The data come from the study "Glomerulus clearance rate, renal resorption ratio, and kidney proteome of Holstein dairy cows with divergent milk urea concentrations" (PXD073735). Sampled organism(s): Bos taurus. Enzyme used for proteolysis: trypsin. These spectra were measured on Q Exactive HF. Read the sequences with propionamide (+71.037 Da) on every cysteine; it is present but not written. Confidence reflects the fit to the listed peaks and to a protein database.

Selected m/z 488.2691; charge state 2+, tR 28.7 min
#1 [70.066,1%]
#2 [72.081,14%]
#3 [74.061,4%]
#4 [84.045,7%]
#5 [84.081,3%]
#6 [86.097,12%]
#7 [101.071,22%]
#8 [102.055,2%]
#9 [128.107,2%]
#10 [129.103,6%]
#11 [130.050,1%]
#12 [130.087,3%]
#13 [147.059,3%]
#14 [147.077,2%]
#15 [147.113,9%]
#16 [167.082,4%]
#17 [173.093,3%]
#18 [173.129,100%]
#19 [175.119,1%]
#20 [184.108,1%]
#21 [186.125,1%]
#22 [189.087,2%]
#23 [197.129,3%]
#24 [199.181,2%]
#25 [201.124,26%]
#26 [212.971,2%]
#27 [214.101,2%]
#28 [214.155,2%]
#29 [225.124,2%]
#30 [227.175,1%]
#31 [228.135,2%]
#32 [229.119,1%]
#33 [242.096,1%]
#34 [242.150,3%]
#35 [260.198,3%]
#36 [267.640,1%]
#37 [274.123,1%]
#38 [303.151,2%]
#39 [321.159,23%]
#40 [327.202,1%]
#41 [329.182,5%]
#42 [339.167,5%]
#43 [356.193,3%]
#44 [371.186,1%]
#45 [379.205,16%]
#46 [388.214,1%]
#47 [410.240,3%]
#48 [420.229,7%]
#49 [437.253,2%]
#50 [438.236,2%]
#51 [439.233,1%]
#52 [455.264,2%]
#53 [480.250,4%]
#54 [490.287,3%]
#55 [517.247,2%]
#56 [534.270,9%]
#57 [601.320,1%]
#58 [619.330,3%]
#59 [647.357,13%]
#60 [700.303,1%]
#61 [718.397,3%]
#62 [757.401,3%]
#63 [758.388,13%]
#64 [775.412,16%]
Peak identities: 72.081: Imm-V, 74.061: a(1), 84.045: Imm-Q-NH3, 84.081: Imm-K-NH3, 86.097: Imm-L/I, 101.071: Imm-Q, 129.103: y(1)-H2O, 130.087: y(1)-NH3, 147.113: y(1), 173.129: a(2), 201.124: b(2), 214.155: QL-CO internal, 228.135: VQ internal, 242.150: QL internal, 267.640: y(4) 2+, 274.123: VC internal, 303.151: y(2)-H2O, 321.159: y(2), 327.202: LNV internal, 329.182: b(3), 356.193: QLN internal, 388.214: y(6) 2+, 420.229: y(3), 455.264: VQLN internal, 517.247: y(4)-NH3, 534.270: y(4), 647.357: y(5), 758.388: y(6)-NH3, 775.412: y(6)
Rank 1: TVQLNVCK (confidence 0.99)
Calculated monoisotopic mass: 974.5219 Da; Protein: D-beta-hydroxybutyrate dehydrogenase, mitochondrial (BDH1, Q02337); Location: 109-116; Measured neutral mass: 974.524 Da; Order not shown by the fragments: T1-V2